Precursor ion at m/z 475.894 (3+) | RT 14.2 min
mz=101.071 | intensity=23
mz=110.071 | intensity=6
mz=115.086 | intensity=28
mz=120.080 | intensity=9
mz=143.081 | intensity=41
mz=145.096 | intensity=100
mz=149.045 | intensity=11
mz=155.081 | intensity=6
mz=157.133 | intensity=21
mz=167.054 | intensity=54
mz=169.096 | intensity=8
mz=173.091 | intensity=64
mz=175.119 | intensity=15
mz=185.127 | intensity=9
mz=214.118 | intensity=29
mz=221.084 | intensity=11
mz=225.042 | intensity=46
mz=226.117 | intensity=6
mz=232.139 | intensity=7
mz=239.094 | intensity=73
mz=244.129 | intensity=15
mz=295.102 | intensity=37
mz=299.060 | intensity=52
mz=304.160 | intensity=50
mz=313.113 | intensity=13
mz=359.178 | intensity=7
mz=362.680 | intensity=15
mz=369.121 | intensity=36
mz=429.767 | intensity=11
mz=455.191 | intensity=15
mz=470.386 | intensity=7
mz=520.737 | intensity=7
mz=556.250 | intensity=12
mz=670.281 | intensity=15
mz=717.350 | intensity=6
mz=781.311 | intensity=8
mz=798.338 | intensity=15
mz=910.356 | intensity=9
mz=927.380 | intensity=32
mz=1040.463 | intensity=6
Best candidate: TAAAAIEQNHDER
ID confidence: 0.99
Mods: none; Chemical formula: C57H92N20O23; Bond coverage: 9 of 12; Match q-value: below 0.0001; From protein: Proline--tRNA ligase (proS, A0A0K2GAC6); Protein positions: 446-458; Observed mass: 1424.660 Da; Order taken from the database: T1-A2, H10-D11
Identified fragments:
m/z 101.071: imm. Q
m/z 110.071: imm. H
m/z 115.086: int. AA-CO
m/z 143.081: int. AA
m/z 145.096: a2
m/z 155.081: b2-H2O
m/z 157.133: int. AI-CO
m/z 173.091: b2
m/z 175.119: y1
m/z 185.127: int. AI
m/z 214.118: int. AAA
m/z 226.117: b3-H2O
m/z 244.129: b3
m/z 304.160: y2
m/z 455.191: y7-H2O²⁺
m/z 520.737: y8²⁺
m/z 556.250: y4
m/z 670.281: y5
m/z 781.311: y6-NH3
m/z 798.338: y6
m/z 910.356: y7-NH3
m/z 927.380: y7
m/z 1040.463: y8

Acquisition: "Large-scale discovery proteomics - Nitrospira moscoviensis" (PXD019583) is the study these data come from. The sample material stems from Nitrospira moscoviensis. Soluble proteins: bead/sonication lysis, TCA precipitation, urea, DTT/IAM, trypsin, high pH RP fractionation (8 fractions). Membranes: French press, ultracentrifugation, DDM solubilisation, LysC/trypsin/chymotrypsin digests, Oasis HLB. Nano-LC DDA on Q Exactive Plus, duplicate injections. Sample details: run type: fraction series; strain: M-1; genome: NZ_CP011801.1; material: cells; medium: NOB mineral salts medium with nitrite; setting: membrane bioreactor, steady state; extract: soluble protein fraction, high pH reversed-phase fractionated; fraction: high pH fraction 8. Cleavage enzyme: trypsin.